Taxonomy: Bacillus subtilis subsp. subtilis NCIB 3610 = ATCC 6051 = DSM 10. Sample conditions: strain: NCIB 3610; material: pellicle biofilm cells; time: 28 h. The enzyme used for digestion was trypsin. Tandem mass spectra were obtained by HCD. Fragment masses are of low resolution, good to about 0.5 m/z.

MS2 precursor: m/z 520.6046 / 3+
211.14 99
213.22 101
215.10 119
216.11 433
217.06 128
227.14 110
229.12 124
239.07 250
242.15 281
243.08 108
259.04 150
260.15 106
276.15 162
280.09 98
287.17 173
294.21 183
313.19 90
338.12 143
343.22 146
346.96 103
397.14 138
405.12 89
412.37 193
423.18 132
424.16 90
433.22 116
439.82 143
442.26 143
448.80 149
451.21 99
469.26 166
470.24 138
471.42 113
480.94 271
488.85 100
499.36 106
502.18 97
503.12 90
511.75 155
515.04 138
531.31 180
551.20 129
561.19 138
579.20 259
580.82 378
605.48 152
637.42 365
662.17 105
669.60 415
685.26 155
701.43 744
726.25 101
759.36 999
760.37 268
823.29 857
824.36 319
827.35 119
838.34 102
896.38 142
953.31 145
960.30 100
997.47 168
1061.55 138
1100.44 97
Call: SAGALVTHPFGSIM[+15.9949]R (0.99)
Formula: C68H110N20O20S | Calculated mass: 1558.7926 Da | Cleavages seen: 9 of 14 | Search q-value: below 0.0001 | Taxon: Bacillus subtilis | Measured neutral mass: 1558.792 Da | Stretches of unproven order: S1-A2, G11-R15
Peaks accounted for:
| m/z | ion |
|---|---|
| 823.29 | y7 |
| 701.43 | y13²⁺ |
| 216.11 | b3 |
| 580.82 | y10²⁺ |
| 637.42 | y11²⁺ |
| 824.36 | y7 isotope |
| 480.94 | y8²⁺ |
| 579.20 | y5 |
| 412.37 | y7²⁺ |
| 531.31 | y9²⁺ |
| 287.17 | b4 |
| 1061.55 | y9 |
| 499.36 | b6 |
| 726.25 | y6 |
| 960.30 | y8 |